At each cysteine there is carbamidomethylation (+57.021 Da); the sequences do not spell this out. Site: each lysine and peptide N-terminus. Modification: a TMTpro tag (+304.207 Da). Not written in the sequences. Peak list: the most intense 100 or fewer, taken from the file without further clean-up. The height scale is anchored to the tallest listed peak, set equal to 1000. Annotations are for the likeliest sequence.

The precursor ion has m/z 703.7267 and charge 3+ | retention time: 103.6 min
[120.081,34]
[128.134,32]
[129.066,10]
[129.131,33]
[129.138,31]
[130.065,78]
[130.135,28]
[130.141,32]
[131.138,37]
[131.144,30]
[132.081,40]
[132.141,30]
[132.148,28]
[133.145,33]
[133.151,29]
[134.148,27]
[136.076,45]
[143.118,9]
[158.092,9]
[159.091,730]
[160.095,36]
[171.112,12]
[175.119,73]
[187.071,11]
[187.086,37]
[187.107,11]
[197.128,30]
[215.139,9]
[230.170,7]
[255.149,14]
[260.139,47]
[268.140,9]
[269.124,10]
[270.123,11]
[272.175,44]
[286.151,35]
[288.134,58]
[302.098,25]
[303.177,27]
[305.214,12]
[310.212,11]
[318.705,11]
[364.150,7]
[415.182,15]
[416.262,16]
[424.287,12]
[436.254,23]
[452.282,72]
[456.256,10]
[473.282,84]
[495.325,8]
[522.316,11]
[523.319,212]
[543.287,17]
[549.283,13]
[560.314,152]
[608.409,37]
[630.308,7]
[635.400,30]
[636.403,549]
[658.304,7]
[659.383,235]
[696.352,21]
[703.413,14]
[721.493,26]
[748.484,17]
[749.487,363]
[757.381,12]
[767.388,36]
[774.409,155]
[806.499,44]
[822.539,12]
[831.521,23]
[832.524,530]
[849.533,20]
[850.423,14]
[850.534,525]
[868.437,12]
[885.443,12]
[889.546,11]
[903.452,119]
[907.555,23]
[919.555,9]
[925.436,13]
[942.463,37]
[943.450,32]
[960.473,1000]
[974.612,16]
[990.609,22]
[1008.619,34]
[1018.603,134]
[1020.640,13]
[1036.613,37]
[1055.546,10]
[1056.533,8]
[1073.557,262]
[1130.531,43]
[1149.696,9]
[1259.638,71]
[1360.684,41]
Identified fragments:
175.119,y1
303.177,y2
416.262,y3
473.282,y4
560.314,y5
659.383,y6
774.409,y7
903.452,y8
960.473,y9
1073.557,y10
1259.638,y11
1360.684,y12
452.282,b1
523.319,b2
636.403,b3
749.487,b4
850.534,b5
1036.613,b6
1149.696,b7
158.092,y1-NH3
286.151,y2-NH3
456.256,y4-NH3
543.287,y5-NH3
757.381,y7-NH3
885.443,y8-H2O
942.463,y9-H2O
943.450,y9-NH3
1055.546,y10-H2O
1056.533,y10-NH3
832.524,b5-H2O
1018.603,b6-H2O
424.287,a1
495.325,a2
608.409,a3
721.493,a4
822.539,a5
1008.619,a6
143.118,internal IG-CO
171.112,internal IG
187.071,internal GE
187.107,internal VS
197.128,internal IT-H2O
215.139,internal IT
260.139,internal TW-CO
270.123,internal TW-H2O
288.134,internal TW
302.098,internal GED
415.182,internal IGED
120.081,imm(F)
159.091,imm(W)
305.214,intact tag
128.134,tag reporter
129.131,tag reporter
129.138,tag reporter
130.135,tag reporter
130.141,tag reporter
131.138,tag reporter
131.144,tag reporter
132.141,tag reporter
132.148,tag reporter
133.145,tag reporter
133.151,tag reporter
134.148,tag reporter
160.095,imm(W) isotope
Interpretation: FALITWIGEDVSGLQR
Confidence: 99%
Alternative assignments: nothing close
Mods: only the fixed ones
Elemental formula: C91[13C]7H154N22[15N]2O27
Monoisotopic mass: 2108.1591 Da
Matched intensity: 89%
From protein: Coactosin-like protein (Cotl1, B0BNA5)
Residues: 76-91
Taxon: Rattus norvegicus
Stretches of unproven order: none

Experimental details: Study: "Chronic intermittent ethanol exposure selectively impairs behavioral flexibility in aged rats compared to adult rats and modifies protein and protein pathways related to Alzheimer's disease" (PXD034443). Sample source (organism): Rattus norvegicus. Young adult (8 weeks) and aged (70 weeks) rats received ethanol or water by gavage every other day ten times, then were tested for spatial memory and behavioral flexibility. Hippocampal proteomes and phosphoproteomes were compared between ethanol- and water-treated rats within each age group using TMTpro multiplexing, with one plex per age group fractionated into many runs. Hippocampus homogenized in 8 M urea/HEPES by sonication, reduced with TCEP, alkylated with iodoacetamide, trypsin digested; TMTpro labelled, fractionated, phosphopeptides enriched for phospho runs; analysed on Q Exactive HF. Experimental condition: material: hippocampus; time: aged (70 weeks old at start); tmt mix: ethanol gavage and water gavage rats; fraction: 19. The protein sample was treated with trypsin for digestion. Acquired on Q Exactive HF.